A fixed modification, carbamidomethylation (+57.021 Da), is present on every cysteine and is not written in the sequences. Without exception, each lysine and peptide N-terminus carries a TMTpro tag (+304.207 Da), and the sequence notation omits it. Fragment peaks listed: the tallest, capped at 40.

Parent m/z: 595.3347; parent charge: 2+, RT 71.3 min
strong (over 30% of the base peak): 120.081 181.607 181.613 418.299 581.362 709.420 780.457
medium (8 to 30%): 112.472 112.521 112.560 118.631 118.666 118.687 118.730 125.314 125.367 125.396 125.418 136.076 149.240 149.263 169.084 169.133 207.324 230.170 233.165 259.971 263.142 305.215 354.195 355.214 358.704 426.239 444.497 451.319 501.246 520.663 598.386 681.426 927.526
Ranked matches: {"IYQAFLM": "strong"}
Mods: only the fixed ones
Intensity explained: 49%
Cleavages seen: 5 of 6
Protein match: Probable ATP-dependent RNA helicase DDX56 (DDX56, Q9NY93)
Observed mass: 1188.655 Da
Order not fixed by the main ion series: L6-M7
Peak annotations: b3 (709.420) | immonium F (120.081) | b4 (780.457) | b1 (418.299) | b2 (581.362) | b5 (927.526) | immonium Y (136.076) | tag ion (305.215) | y2 (263.142) | a3 (681.426)

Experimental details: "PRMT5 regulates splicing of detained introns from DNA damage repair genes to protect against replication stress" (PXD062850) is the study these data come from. Derived from Homo sapiens. Digestion protease: trypsin. Spectra were acquired by HCD fragmentation; the instrument was Orbitrap Eclipse.